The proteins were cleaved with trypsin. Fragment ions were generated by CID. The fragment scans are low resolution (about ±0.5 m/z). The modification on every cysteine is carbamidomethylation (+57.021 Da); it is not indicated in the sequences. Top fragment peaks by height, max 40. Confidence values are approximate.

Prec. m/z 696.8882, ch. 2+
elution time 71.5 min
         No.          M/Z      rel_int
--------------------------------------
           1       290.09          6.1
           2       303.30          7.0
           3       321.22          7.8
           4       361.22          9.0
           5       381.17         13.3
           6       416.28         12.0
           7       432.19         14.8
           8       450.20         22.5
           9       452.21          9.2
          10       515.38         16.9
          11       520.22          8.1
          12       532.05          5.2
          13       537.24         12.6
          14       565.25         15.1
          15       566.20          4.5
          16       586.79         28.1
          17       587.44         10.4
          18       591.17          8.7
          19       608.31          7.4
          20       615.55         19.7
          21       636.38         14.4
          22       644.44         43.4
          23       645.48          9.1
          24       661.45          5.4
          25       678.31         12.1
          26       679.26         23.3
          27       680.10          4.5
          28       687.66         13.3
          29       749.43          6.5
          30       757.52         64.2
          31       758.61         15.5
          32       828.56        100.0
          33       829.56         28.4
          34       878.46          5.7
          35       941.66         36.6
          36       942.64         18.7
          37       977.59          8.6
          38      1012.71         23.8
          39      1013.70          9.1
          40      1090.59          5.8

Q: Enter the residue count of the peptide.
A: 12 amino acid residues.

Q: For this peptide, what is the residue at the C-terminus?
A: Arginine, i.e. R.

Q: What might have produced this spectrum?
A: YGCALAIEVLKR (near certain, 99%)

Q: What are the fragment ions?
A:
m/z 303.30: y2+
m/z 416.28: y3+
m/z 515.38: y4+
m/z 644.44: y5+
m/z 757.52: y6+
m/z 828.56: y7+
m/z 941.66: y8+
m/z 1012.71: y9+
m/z 586.79: y10++
m/z 615.55: y11++
m/z 381.17: b3+
m/z 452.21: b4+
m/z 565.25: b5+
m/z 636.38: b6+
m/z 749.43: b7+
m/z 878.46: b8+
m/z 977.59: b9+
m/z 1090.59: b10+
m/z 537.24: a5+
m/z 608.31: a6+
m/z 566.20: b5+ iso1
m/z 645.48: y5+ iso1
m/z 758.61: y6+ iso1
m/z 829.56: y7+ iso1
m/z 942.64: y8+ iso1
m/z 1013.70: y9+ iso1

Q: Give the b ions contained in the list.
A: b3, b4, b5, b6, b7, b8, b9 and b10.

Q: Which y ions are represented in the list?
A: y2, y3, y4, y5, y6, y7, y8, y9, y10 and y11.

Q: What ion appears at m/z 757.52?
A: You are looking at y6+ at m/z 757.52, which corresponds to the last 6 residues (IEVLKR), charge 1+.

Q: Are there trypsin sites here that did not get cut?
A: 1; cleavage was missed after K11.